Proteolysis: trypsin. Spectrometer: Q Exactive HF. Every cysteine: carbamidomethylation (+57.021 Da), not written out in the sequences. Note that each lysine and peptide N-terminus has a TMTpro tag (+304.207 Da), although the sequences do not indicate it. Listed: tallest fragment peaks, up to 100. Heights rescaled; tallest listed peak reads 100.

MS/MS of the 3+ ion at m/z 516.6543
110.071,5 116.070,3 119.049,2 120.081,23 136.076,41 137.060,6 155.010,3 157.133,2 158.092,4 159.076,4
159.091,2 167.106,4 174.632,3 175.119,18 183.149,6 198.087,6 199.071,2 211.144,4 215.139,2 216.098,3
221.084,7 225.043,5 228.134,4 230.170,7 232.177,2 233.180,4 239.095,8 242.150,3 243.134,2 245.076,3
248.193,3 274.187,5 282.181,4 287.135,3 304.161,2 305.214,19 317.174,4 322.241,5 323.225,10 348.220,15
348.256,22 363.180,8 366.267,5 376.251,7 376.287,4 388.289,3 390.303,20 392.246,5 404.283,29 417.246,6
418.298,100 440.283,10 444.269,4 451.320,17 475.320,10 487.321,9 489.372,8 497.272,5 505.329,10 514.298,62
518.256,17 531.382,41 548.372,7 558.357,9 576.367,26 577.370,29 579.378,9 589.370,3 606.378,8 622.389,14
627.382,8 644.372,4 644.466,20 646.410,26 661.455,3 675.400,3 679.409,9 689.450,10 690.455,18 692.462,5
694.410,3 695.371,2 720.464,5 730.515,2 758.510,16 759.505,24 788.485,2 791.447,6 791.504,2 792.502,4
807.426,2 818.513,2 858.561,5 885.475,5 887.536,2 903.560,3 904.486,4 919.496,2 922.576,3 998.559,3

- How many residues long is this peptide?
  10 residues in total.

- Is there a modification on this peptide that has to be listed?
  No, none to report.

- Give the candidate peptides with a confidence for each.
  ILLNYLPLER [almost certain, 99%]

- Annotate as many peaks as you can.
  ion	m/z
y1	175.119
y2	304.161
y3	417.246
y4	514.298
y5	627.382
y7	904.486
b1	418.298
b2	531.382
b3	644.466
b4	758.510
y1-NH3	158.092
y2-NH3	287.135
y4-NH3	497.272
b5-H2O	903.560
a1	390.303
a4	730.515
immonium Y	136.076
whole tag	305.214